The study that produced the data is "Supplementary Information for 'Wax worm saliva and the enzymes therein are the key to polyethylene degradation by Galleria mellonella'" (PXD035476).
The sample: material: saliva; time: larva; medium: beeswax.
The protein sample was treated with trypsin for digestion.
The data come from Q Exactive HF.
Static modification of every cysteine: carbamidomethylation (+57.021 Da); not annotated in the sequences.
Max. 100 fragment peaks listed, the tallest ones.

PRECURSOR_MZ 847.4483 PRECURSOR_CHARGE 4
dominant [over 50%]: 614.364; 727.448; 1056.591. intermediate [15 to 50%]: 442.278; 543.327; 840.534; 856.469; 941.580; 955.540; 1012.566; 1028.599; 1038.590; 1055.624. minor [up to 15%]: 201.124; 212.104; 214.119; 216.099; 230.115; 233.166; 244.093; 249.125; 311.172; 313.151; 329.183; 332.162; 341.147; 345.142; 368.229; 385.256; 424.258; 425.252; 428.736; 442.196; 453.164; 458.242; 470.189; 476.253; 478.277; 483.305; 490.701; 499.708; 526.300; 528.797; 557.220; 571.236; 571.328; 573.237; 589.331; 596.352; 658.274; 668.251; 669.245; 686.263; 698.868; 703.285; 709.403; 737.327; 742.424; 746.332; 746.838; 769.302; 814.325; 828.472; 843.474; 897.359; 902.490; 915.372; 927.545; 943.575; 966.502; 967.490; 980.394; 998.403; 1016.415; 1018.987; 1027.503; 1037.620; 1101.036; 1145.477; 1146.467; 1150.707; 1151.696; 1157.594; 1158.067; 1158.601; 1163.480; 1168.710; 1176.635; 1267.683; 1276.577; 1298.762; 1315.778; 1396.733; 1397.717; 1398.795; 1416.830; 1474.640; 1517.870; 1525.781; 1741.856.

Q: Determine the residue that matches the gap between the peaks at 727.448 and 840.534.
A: The residue matching the gap of 113.086 is leucine or isoleucine (L/I), residue mass 113.084.

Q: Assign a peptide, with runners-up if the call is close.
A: NVIRPEFVTPNEESEQTTFINTILATGPIR
Reliability: 99%
Also possible: none

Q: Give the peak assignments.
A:
b9: 1056.591
y7: 727.448
y6: 614.364
y5: 543.327
b8: 955.540
y4: 442.278
y10: 1055.624
b7: 856.469
y8: 840.534
a9: 1028.599
y9: 941.580
PNE internal: 341.147
b6: 709.403
a8: 927.545
PN internal: 212.104
PNEE internal: 470.189
y11: 1168.710
b4: 483.305
y3: 385.256
y10-18: 1037.620
b2: 214.119
b9(2+): 528.797
NT internal: 216.099
y12: 1315.778
PNEESE internal: 686.263
y4-17: 425.252
INT-18 internal: 311.172
INT internal: 329.183
b13: 1525.781
y6-18: 596.352
PNEES internal: 557.220
y14: 1517.870
y13: 1416.830
b12: 1396.733
y11-18: 1150.707
b11: 1267.683
b8(2+): 478.277
y3-17: 368.229
TPNE internal: 442.196
b7(2+): 428.736
TPN internal: 313.151
y5-17: 526.300
b15: 1741.856
b19-18(2+): 1101.036
b12(2+): 698.868
b20-17(2+): 1158.067
NE internal: 244.093
VT internal: 201.124
TF internal: 249.125
QT internal: 230.115
SEQ internal: 345.142
y12-17: 1298.762
b18-18(2+): 1027.503
a7: 828.472
TFIN internal: 476.253

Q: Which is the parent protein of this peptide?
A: Endoribonuclease CG2145-like (LOC113518102, A0A6J1WSG1), residues 152 to 181.